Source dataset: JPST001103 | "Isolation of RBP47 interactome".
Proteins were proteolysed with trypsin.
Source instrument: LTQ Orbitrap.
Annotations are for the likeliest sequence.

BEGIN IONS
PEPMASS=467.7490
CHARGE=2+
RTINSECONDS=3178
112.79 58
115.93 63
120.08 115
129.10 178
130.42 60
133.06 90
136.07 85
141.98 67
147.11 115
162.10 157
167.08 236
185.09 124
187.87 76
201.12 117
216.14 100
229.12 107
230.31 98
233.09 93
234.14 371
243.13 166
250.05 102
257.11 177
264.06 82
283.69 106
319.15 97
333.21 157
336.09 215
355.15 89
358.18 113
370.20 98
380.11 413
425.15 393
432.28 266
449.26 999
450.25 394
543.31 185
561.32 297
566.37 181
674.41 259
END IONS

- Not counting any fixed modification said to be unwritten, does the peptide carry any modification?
  No.

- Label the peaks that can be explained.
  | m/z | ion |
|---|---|
| 147.11 | y1 +K |
| 234.14 | y2 +S |
| 333.21 | y3 +V |
| 432.28 | y4 +V |
| 561.32 | y5 +E |
| 674.41 | y6 +L |
| 129.10 | y1-H2O |
| 216.14 | y2-H2O |
| 543.31 | y5-H2O |
| 233.09 | a2 |

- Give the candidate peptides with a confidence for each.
  EMLEVVSK
Confidence: 0.99
Competing matches: none

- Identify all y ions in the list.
  y1, y2, y3, y4, y5 and y6.

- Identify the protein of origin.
  DEK domain-containing chromatin-associated protein 2 (DEK2, Q84JB7), residues 431 to 438; it is shared, with other genes numbering 2.